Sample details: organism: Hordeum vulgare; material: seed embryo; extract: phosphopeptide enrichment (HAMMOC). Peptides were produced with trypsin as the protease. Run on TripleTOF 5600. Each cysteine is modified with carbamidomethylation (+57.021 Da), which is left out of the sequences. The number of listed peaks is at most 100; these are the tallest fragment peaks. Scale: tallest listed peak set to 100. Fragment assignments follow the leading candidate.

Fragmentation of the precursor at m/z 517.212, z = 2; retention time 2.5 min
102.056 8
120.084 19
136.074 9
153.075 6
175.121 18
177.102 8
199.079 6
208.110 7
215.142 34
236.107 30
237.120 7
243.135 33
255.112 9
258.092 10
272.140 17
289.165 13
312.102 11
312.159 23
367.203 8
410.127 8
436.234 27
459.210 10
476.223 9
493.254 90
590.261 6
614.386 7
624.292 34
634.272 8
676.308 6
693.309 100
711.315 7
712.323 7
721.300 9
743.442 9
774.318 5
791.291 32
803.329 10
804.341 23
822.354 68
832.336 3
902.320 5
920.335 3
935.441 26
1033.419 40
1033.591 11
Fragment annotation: E immonium (102.056); y1 (175.121); a2 (215.142); b2 (243.135); y2-NH3 (272.140); y2 (289.165); b3-H3PO4 (312.159); b3 (410.127); y3 (436.234); y4-NH3 (476.223); y4 (493.254); y5 (624.292); y6-H3PO4 (693.309); y6 (791.291); y7-H3PO4 (822.354); y7-H2O (902.320); y7 (920.335); p (1033.419)
Suggested sequence: LES[+79.9663]MGFNR (0.99)
Modified residues: phosphorylation on S3
Theoretical neutral mass: 1032.4100 Da
Bonds covered: 7 of 7
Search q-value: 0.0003
Precursor neutral mass: 1032.409 Da
Stretches of unproven order: none